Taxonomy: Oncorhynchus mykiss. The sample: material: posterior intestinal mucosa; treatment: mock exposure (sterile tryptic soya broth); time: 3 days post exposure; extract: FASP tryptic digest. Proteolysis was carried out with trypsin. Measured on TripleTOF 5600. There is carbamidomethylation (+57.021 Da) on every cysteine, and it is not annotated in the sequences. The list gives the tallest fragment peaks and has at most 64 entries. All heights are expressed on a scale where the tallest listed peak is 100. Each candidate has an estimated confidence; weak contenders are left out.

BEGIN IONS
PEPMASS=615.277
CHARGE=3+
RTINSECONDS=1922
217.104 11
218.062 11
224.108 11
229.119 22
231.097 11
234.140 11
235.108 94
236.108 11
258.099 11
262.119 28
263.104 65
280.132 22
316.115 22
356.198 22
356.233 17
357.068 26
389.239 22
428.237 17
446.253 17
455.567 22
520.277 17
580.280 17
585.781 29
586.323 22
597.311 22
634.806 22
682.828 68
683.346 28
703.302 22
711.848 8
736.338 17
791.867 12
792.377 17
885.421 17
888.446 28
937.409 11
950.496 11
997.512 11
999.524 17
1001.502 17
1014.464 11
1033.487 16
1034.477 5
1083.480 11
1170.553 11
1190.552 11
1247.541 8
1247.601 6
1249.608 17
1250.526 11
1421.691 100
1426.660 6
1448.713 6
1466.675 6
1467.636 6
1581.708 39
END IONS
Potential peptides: {"DFCGPPPQVNNGDRDR": 0.90}
Chemical formula: C75H114N26O27S; Monoisotopic mass: 1842.8067 Da; Backbone bonds with an ion: 5 of 15
Fragment assignments:
235.108,a2
263.104,b2
428.237,y3-H2O
446.253,y3
585.781,y10^2+
682.828,y12^2+
1170.553,y10
1249.608,y11-H2O
1421.691,y13
1581.708,y14